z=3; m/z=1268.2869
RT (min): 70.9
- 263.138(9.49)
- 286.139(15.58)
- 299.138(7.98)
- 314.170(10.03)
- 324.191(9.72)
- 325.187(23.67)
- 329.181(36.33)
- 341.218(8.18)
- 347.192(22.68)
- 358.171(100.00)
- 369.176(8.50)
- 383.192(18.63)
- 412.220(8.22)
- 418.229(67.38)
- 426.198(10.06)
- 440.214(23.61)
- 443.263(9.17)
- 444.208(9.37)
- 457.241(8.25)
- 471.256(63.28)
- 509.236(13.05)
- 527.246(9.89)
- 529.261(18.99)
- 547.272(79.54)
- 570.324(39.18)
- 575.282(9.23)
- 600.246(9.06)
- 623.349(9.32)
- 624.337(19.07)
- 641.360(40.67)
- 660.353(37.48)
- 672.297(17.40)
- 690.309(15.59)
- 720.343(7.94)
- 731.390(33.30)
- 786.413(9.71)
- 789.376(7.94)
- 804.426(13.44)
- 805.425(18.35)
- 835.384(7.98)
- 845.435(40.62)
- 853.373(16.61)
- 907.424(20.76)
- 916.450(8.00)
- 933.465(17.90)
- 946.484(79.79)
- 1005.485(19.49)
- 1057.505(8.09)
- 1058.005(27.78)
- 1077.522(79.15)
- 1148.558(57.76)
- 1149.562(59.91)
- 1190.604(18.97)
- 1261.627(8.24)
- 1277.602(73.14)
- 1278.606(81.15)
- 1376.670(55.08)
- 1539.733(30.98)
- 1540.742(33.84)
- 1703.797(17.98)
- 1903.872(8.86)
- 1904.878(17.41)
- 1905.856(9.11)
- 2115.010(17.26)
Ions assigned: 347.192: y3, 418.229: y4, 547.272: y5, 660.353: y6, 731.390: y7, 845.435: y8, 946.484: y9, 1148.558: y11, 1277.602: y12, 1539.733: y14, 1903.872: y18, 1057.505: y20²⁺, 358.171: b3, 471.256: b4, 570.324: b5, 641.360: b6, 804.426: b7, 933.465: b8, 1077.522: b10, 1190.604: b11, 1376.670: b13, 329.181: y3-H2O, 529.261: y5-H2O, 623.349: b6-H2O, 624.337: b6-NH3, 786.413: b7-H2O, 443.263: a4, 263.138: internal YV, 286.139: internal ADV, 314.170: internal DVV, 325.187: internal PLGG, 341.218: internal QIV, 383.192: internal DPLG, 412.220: internal PLGGS, 426.198: internal YYV, 575.282: internal PLGGSY, 1149.562: y11 M+1, 1278.606: y12 M+1, 1540.742: y14 M+1, 1904.878: y18 M+1
Hits: {"TQQIVAYESGLADVVDPLGGSYYVEAMTNAIEAEAK": "99%"}
Molecular formula: C167H260N40O59S
Monoisotopic mass: 3801.8295 Da
Precursor error: +2.5 ppm
Share of listed intensity explained: 81%
Cleavages seen: 21 of 35
Source protein: Methylmalonyl-CoA mutase (Dia5BBH33_14380, A0A8D4UV13)
Precursor neutral mass: 3801.839 Da
Order not shown by the fragments: T1-Q3, S9-G10, A12-D13, V14-D16, P17-L18, G19-Y22, Y23-V24, A26-M27, E34-K36

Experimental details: Digestion protease: trypsin. Instrument: Q Exactive; fragmentation: HCD.